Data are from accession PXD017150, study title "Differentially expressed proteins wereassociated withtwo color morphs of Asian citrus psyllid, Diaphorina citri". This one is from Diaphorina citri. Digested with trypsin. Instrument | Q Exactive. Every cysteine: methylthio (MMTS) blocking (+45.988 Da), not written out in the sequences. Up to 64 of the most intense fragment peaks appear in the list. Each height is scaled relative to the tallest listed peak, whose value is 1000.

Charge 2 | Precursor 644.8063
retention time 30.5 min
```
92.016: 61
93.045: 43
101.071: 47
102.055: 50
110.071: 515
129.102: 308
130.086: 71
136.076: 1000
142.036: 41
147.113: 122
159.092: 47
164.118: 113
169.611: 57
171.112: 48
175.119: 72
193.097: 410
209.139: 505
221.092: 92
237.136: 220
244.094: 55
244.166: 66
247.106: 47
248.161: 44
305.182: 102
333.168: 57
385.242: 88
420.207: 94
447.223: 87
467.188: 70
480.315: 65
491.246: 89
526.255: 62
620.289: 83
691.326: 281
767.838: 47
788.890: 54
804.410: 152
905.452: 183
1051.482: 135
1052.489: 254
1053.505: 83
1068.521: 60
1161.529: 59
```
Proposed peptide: GYYTLAEADGTK (99%)
Mods: none | Elemental formula: C57H85N13O21 | Error: -0.2 ppm | Explained intensity: 54% | Cleavages seen: 10 of 11 | Order not shown by the fragments: G1-Y2
Interpreted peaks:
136.08: immonium Y
193.10: a2
129.10: y1-H2O
691.33: y7
905.45: y9
804.41: y8
147.11: y1
305.18: y3
420.21: y4
221.09: b2
491.25: y5
620.29: y6
130.09: y1-NH3
467.19: b4-H2O
526.26: y10-NH3++
1068.52: y10
244.09: int(ADG)
102.06: immonium E
248.16: y2